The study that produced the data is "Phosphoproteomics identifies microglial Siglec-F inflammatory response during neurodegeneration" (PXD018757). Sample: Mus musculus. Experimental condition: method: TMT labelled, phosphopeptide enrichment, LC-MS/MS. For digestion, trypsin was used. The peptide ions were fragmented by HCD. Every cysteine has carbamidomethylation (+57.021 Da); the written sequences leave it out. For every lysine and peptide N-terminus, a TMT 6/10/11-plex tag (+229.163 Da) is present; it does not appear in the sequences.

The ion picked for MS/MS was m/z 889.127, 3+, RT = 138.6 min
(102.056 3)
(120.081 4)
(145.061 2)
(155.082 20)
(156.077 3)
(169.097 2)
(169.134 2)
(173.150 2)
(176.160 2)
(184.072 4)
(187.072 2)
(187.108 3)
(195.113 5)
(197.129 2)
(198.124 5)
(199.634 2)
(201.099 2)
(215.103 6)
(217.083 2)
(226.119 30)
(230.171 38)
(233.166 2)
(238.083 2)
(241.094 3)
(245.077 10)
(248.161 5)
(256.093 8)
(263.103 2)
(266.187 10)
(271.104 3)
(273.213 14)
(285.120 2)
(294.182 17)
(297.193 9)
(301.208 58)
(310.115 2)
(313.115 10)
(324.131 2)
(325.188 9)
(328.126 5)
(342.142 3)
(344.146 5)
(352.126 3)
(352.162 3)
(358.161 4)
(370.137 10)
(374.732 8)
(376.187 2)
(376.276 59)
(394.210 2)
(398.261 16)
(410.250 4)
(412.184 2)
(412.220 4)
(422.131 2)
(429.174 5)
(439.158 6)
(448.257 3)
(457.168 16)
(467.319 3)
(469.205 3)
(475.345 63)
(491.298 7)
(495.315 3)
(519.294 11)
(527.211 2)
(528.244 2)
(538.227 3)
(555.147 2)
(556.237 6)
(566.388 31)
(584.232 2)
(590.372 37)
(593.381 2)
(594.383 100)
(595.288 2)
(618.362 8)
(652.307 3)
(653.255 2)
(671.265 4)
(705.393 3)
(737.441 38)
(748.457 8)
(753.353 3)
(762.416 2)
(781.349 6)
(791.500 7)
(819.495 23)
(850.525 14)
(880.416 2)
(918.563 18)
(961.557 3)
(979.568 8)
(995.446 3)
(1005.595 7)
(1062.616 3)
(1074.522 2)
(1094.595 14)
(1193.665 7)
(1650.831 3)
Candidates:
- APPVPGAVSGGS(+79.97)GEVDELFDVK (confidence 99%)
PTMs: phosphorylation on S12 | Explained intensity: 77% | Cleavages seen: 17 of 21 | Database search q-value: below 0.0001 | Protein's organism: Mus musculus | Measured neutral mass: 2664.359 Da
Peak annotations:
102.056,imm(E)
120.081,imm(F)
145.061,internal SG
155.082,internal PG
169.097,internal VS-H2O
169.134,internal PV-CO
187.072,internal GE
187.108,internal VS
195.113,internal PP
197.129,internal PV
215.103,internal VD
217.083,internal DE-CO
226.119,internal PGA
230.171,tag ion
245.077,internal DE
263.103,internal FD
273.213,a1
294.182,internal PPV
301.208,b1
325.188,internal VPGA
344.146,internal EVD
358.161,internal DEL
376.187,internal LFD
376.276,y1
398.261,b2
412.220,internal PGAVS
448.257,internal PPVPG
467.319,a3
475.345,y2
495.315,b3
519.294,internal PPVPGA
566.388,a4
590.372,y3
594.383,b4
737.441,y4
748.457,b6
791.500,a7
819.495,b7
850.525,y5
918.563,b8
961.557,y6-H2O
979.568,y6
1005.595,b9
1062.616,b10
1094.595,y7
1193.665,y8